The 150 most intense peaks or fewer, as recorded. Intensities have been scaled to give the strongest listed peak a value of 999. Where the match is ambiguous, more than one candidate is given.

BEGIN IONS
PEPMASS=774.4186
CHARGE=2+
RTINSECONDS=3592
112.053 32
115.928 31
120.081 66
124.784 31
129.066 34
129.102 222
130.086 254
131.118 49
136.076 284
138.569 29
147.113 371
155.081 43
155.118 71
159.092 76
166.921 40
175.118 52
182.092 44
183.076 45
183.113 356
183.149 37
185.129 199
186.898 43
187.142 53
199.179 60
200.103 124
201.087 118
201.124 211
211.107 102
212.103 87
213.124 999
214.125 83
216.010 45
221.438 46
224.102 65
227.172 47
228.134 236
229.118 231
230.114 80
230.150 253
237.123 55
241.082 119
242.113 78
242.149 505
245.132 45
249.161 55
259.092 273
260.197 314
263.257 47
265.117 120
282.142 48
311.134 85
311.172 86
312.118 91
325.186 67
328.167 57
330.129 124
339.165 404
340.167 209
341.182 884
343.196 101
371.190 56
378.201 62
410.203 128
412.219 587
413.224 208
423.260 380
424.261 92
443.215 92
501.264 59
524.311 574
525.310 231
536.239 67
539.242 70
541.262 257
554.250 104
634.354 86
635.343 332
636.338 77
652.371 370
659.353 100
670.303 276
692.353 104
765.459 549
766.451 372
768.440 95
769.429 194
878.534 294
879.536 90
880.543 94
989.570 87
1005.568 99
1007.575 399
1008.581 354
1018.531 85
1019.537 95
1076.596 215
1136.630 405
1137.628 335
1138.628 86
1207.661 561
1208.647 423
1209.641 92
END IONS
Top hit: [Acetyl]-GIQAEEILQTYLK
Conf.: 99%
Other possibilities: -
Modified residues: acetylation on the N-terminus; Chemical formula: C70H114N16O23; Share of listed intensity explained: 68%
Labelled peaks:
- 147.113: y1
- 260.197: y2
- 423.260: y3
- 524.311: y4
- 652.371: y5
- 765.459: y6
- 878.534: y7
- 1007.575: y8
- 1136.630: y9
- 1207.661: y10
- 213.124: b2
- 341.182: b3
- 412.219: b4
- 541.262: b5
- 670.303: b6
- 129.102: y1-H2O
- 130.086: y1-NH3
- 634.354: y5-H2O
- 635.343: y5-NH3
- 989.570: y8-H2O
- 659.353: y11-H2O++
- 185.129: a2
- 183.076: int. AE-H2O
- 200.103: int. QA
- 201.087: int. AE
- 212.103: int. QT-H2O
- 230.114: int. QT
- 237.123: int. TY-CO
- 241.082: int. EE-H2O
- 242.149: int. IQ
- 259.092: int. EE
- 265.117: int. TY
- 312.118: int. AEE-H2O
- 325.186: int. LQT-H2O
- 330.129: int. AEE
- 343.196: int. LQT
- 378.201: int. TYL
- 443.215: int. AEEI
- 136.076: imm. Y
- 214.125: b2 iso1
- 413.224: b4 iso1
- 424.261: y3 iso1
- 525.310: y4 iso1
- 879.536: y7 iso1
- 880.543: y7 iso2
- 1008.581: y8 iso1
- 1137.628: y9 iso1
- 1138.628: y9 iso2

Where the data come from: The specimen is from Homo sapiens. Peptides were generated by digestion with trypsin. How were the ions fragmented? By HCD.